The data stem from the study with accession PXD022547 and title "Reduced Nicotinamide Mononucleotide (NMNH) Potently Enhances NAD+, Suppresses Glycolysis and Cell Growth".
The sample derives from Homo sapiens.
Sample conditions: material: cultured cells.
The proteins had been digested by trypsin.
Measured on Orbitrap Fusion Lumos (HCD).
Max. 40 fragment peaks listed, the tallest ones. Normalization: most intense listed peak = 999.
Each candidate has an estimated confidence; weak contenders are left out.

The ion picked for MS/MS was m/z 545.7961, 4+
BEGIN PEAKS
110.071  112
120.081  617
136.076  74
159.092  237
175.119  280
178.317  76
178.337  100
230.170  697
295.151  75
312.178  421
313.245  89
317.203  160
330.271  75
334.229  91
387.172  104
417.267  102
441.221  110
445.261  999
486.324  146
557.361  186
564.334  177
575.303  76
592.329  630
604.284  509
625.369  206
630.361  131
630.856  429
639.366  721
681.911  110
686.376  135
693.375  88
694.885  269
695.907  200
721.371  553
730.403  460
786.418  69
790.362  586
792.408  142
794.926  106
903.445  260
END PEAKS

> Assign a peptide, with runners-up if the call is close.
(tmt)-SQFEAQK(tmt)IWYEHR
Reliability: 0.99

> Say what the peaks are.
imm(H) at 110.071, imm(F) at 120.081, imm(Y) at 136.076, imm(W) at 159.092, y1 at 175.119, tag ion at 230.170, y2-NH3 at 295.151, y2 at 312.178, b1 at 317.203, y5-NH3++ at 387.172, a2 at 417.267, y3 at 441.221, b2 at 445.261, internal QK(tmt) at 486.324, internal AQK(tmt) at 557.361, a3 at 564.334, b3-NH3 at 575.303, b3 at 592.329, y4 at 604.284, b7-H2O++ at 630.361, y7++ at 630.856, b7++ at 639.366, y8-NH3++ at 686.376, a4 at 693.375, y8++ at 694.885, b8++ at 695.907, b4 at 721.371, y9++ at 730.403, y10-NH3++ at 786.418, y5 at 790.362, b5 at 792.408, y10++ at 794.926, y6 at 903.445